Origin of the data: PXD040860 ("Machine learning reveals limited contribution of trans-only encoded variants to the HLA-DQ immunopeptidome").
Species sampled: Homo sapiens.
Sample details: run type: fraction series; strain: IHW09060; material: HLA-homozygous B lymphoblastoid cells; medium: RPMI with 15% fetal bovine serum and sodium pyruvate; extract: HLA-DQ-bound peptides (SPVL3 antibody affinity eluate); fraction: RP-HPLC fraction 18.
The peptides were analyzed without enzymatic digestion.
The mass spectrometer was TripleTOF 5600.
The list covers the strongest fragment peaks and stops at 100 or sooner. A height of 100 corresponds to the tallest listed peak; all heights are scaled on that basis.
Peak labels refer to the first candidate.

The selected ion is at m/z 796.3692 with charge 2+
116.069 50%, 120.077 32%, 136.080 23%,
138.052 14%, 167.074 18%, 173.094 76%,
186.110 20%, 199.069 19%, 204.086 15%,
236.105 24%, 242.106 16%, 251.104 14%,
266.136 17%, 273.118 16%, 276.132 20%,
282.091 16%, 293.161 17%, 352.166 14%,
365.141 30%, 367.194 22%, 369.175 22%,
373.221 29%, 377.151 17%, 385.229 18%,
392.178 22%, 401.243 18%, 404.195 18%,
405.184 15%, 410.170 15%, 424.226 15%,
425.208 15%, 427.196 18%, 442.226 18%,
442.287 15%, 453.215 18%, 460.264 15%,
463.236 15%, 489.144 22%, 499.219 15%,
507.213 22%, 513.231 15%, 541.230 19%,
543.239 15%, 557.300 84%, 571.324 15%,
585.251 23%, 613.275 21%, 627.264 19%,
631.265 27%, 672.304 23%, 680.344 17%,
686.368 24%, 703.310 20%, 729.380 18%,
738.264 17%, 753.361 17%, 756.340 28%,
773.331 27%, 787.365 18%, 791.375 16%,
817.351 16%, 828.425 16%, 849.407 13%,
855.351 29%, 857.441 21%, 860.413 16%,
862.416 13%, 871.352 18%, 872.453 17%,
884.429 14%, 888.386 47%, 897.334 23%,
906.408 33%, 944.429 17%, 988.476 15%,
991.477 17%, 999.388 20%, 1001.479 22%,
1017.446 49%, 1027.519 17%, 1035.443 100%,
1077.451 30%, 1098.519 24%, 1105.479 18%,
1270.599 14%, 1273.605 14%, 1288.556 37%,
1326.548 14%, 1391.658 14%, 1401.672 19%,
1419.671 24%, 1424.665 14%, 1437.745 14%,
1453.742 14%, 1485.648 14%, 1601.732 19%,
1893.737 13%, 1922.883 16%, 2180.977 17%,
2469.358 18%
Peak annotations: {"116.069": "y1", "173.094": "y2", "273.118": "int(QSG)", "276.132": "b2", "373.221": "y4", "404.195": "b3", "442.226": "y5-H2O", "557.300": "y6", "703.310": "b7-NH3", "787.365": "parent-H2O^2", "791.375": "b8", "888.386": "b9-H2O", "906.408": "b9", "1017.446": "b10-H2O", "1035.443": "b10", "1288.556": "b13-H2O", "1391.658": "a14", "1401.672": "b14-H2O", "1419.671": "b14"}
Top hit: FQQSGTAADEPSSLGP
Posterior probability: 99%
Calculated monoisotopic mass: 1590.7162 Da
Cleavages seen: 8 of 15
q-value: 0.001
Residues whose order the peaks leave open: F1-Q2, S4-A8, P11-S12, S13-L14